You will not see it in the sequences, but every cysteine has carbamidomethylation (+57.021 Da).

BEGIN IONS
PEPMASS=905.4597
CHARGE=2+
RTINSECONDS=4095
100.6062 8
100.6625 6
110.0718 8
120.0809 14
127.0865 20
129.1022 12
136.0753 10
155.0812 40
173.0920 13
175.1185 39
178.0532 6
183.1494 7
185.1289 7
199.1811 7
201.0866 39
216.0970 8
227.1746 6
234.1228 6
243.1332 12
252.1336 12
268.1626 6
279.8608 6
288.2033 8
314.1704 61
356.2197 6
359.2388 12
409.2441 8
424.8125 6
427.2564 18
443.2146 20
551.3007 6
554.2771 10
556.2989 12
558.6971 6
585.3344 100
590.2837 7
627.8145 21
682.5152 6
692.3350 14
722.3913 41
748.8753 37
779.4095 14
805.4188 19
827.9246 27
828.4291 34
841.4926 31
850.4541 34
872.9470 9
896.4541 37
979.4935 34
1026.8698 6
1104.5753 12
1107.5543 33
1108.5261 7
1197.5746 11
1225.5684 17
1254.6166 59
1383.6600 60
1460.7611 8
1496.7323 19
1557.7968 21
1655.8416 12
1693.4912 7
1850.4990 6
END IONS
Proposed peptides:
- EAIIEFQEQHPEAIR, 0.99
Elemental formula: C80H124N22O26; Monoisotopic mass: 1808.9057 Da; Matched intensity: 67%; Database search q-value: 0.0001; From protein: Helicase ATP-binding domain-containing protein (AXG93_4316s1000, A0A176VRR5); Residues: 752-766; Protein's organism: Marchantia polymorpha
Labelled peaks: 110.0718 [H immonium]; 120.0809 [F immonium]; 173.0920 [a2]; 175.1185 [y1]; 185.1289 [internal-AI]; 199.1811 [internal-II-CO]; 201.0866 [b2]; 227.1746 [internal-II]; 243.1332 [internal-IE]; 288.2033 [y2]; 314.1704 [b3]; 356.2197 [internal-IIE]; 359.2388 [y3]; 409.2441 [b4-H2O]; 427.2564 [b4]; 554.2771 [y9^2]; 556.2989 [b5]; 585.3344 [y5]; 627.8145 [y10^2]; 692.3350 [y11^2]; 722.3913 [y6]; 748.8753 [y12^2]; 805.4188 [y13^2]; 850.4541 [y7]; 896.4541 [prec-H2O^2]; 979.4935 [y8]; 1107.5543 [y9]; 1225.5684 [b10]; 1254.6166 [y10]; 1383.6600 [y11]; 1496.7323 [y12]

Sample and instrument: The biological material was derived from Marchantia polymorpha. The sample: run type: fraction series; material: thallus with rhizoids; pooled conditions: Tak-1, Tak-2, Mpfer-1, Mpmri-1; extract: strong cation exchange fractionation; fraction: SCX fraction 7. Digestion enzyme: trypsin. Fragmentation was carried out by HCD, with Q Exactive Plus as the instrument.